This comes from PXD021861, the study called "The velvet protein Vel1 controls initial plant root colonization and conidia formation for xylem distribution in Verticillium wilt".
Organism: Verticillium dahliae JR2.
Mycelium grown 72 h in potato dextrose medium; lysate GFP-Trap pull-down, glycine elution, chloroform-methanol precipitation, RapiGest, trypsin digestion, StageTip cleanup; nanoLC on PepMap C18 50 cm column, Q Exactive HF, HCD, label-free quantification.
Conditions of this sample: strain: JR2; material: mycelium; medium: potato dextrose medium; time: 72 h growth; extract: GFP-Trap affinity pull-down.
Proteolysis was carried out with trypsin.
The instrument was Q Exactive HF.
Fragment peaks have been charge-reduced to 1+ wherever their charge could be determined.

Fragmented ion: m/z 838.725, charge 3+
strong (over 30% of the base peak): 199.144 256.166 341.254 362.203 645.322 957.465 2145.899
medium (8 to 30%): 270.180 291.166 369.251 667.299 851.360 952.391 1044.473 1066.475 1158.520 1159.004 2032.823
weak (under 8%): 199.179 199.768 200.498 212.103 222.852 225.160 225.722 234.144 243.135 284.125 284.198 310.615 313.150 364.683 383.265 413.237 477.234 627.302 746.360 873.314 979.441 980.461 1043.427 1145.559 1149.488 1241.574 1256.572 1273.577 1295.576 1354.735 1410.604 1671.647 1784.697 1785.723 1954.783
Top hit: VVGIIESDYQDQTSPNTPADAGSK with a sodium ion in place of a proton (+21.982 Da); the site is not settled - 0.90
Precursor neutral mass: 2513.153 Da
Explained peaks: 199.14 b2 | 212.10 internal PN | 234.14 y2 | 243.14 internal IE | 256.17 b3 | 270.18 internal VGI | 284.13 internal PAD | 284.20 internal GII | 291.17 y3 | 313.15 internal PNT | 341.25 a4 | 362.20 y4 | 364.68 y8-H2O^2+ | 369.25 b4 | 383.27 internal VGII | 413.24 internal GIIE | 477.23 y5 | 627.30 y7-H2O | 645.32 y7 | 746.36 y8 | 851.36 y16^2+ | 952.39 y18^2+ | 957.47 y10 | 1145.56 y12 | 1149.49 y22-H2O^2+ | 1158.52 y22^2+ | 1241.57 b11 | 1256.57 y13-NH3 | 1273.58 y13 | 1410.60 y14 | 2032.82 y19 | 2145.90 y20